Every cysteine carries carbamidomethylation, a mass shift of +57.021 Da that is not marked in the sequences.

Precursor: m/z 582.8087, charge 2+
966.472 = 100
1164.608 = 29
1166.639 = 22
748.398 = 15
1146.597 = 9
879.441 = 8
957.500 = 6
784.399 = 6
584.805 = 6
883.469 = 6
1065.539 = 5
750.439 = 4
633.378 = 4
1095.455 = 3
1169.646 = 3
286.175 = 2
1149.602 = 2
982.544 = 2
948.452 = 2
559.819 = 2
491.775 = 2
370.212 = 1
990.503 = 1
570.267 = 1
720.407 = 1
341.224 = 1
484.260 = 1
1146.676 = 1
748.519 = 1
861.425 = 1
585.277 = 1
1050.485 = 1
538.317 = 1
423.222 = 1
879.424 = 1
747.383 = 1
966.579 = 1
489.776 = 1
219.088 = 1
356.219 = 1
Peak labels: 286.175 (b3) | 633.378 (y4) | 748.398 (y5) | 861.425 (y6-H2O) | 879.441 (y6) | 948.452 (y7-H2O) | 966.472 (y7) | 990.503 (b8) | 1065.539 (y8) | 1164.608 (parent)
Potential peptides:
- VVSMDK(hib)MLR | 0.90
PTMs: hydroxyisobutyrylation on K6; Calculated mass: 1163.6043 Da; Precursor error: -1.2 ppm; Intensity explained: 64%; Bonds covered: 6 of 8; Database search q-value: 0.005; Protein match: Murinoglobulin-1 (Mug1, P28665); Neutral mass: 1163.603 Da

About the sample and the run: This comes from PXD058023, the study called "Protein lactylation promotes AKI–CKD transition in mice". Sampled organism(s): Mus musculus. Recorded for this sample: material: kidney. Digestion protease: trypsin. Instrument | timsTOF Pro. The peak lists were processed by MaxQuant, which moves fragments of known charge to their 1+ m/z.